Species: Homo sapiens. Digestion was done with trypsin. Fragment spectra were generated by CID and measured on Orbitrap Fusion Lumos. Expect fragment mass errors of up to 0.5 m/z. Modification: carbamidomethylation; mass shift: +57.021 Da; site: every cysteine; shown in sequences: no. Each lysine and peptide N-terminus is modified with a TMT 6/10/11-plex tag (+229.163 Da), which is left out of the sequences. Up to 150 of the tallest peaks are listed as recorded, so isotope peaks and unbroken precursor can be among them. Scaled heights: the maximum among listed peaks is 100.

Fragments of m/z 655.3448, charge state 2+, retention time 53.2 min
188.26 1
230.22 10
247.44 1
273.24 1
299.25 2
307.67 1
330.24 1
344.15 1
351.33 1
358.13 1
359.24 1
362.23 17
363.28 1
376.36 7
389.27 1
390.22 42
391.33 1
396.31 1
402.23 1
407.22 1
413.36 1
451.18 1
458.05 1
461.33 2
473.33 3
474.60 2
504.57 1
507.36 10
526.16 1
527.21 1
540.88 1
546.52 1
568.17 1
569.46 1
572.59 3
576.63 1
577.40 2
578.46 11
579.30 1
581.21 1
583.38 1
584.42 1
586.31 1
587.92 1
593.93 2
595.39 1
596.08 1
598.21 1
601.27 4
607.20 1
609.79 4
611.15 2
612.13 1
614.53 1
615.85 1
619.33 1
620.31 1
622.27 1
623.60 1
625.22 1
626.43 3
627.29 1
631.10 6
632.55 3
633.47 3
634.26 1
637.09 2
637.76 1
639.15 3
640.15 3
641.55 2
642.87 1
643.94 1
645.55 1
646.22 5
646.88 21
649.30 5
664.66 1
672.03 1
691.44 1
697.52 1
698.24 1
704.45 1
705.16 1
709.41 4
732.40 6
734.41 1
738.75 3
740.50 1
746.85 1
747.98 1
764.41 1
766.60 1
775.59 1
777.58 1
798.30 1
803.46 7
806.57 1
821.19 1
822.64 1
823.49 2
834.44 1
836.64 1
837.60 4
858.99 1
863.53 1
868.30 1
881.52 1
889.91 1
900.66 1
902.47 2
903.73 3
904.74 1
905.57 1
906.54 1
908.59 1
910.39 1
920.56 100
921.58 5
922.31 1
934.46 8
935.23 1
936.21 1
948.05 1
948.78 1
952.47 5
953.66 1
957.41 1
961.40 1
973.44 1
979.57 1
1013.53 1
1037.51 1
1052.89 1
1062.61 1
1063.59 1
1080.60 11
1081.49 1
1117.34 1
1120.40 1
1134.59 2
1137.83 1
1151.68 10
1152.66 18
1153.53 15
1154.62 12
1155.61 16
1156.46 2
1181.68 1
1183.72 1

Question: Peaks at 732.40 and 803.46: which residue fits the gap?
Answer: Delta = 71.06; match: alanine (A) (residue mass 71.04).

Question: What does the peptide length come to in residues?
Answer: Length: 7 residues.

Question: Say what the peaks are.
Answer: a1 362.23, y1 376.36, b1 390.22, b1 M+1 391.33, y2 507.36, y3 578.46, y3 M+1 579.30, b3 601.27, y4 709.41, b4 732.40, b5 803.46, y5 823.49, y6-H2O 902.47, y6 920.56, y6 M+1 921.58, b6 934.46

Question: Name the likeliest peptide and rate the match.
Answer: CPNMAMK, probability 99%

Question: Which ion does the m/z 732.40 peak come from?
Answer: The signal at m/z 732.40 corresponds to b4, namely the first 4 residues (CPNM), charge 1+.

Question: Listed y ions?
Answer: y1, y2, y3, y4, y5 and y6.

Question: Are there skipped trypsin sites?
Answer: No.

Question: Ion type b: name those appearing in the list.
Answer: b1, b3, b4, b5 and b6.